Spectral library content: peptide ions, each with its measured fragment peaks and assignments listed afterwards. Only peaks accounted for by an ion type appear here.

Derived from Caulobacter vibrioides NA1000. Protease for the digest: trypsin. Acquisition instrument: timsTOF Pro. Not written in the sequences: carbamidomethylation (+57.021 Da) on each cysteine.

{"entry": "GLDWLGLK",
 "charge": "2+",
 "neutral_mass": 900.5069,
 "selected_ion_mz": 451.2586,
 "x": [260.192, 317.216, 415.197, 430.299, 472.211, 567.287, 585.296, 616.380, 731.409],
 "RelativeIntensity": [5, 17, 5, 9, 11, 2, 12, 32, 100],
 "assignment": ["y2", "y3", "int LDW", "y4", "b4", "b5-H2O", "b5", "y5", "y6"]}
Confidence: 99%

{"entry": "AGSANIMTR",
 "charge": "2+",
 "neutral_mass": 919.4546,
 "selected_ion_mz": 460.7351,
 "x": [276.170, 384.145, 407.208, 416.214, 416.709, 502.281, 520.290, 634.336, 688.334, 705.373, 849.434],
 "RelativeIntensity": [10, 12, 17, 18, 22, 9, 13, 100, 10, 37, 22],
 "assignment": ["y2", "b5-NH3", "y3", "y8-H2O 2+", "y8-NH3 2+", "y4-H2O", "y4", "y5", "y6-NH3", "y6", "y8"]}
Confidence: 99%

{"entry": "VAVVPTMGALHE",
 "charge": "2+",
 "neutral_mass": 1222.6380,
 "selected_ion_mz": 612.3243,
 "x": [270.178, 285.116, 341.250, 369.246, 379.205, 398.201, 469.233, 526.263, 571.290, 657.294, 758.346, 837.384, 855.400, 954.469, 1053.540],
 "RelativeIntensity": [19, 2, 3, 4, 2, 2, 3, 8, 6, 3, 6, 2, 100, 13, 3],
 "assignment": ["b3", "y2", "a4", "b4", "int GALH", "y3", "y4", "y5", "int PTMGAL", "y6", "y7", "y8-H2O", "y8", "y9", "y10"]}
Confidence: 99%